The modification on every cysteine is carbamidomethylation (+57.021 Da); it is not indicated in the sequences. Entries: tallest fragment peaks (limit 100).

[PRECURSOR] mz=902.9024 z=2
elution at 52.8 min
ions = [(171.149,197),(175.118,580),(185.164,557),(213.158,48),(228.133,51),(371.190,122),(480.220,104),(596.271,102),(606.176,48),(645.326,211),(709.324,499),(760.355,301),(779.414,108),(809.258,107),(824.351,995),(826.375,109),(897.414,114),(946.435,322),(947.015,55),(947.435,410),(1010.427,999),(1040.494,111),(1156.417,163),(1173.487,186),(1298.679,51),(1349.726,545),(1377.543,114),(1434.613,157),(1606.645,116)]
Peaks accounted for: y1 +R 175.118 | y4 +SAM[+15.9949] 480.220 | y7 +GTA 709.324 | y8 +D 824.351 | y9 +W 1010.427 | y10 +Y 1173.487 | y14 1606.645 | b4 371.190 | y7-CH4SO 645.326 | y8-CH4SO 760.355 | y9-CH4SO 946.435 | a2 171.149
Possible sequences:
1. VVGDFNYWDGTASAM[+15.9949]R (very high, 99%)
PTMs: oxidation on M15 | Calculated monoisotopic mass: 1803.7886 Da | Intensity explained: 62% | Residues the ladder does not order: G3-D4, F5-N6, G10-A12, S13-M15

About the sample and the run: The digesting enzyme was trypsin. Instrument | Q Exactive.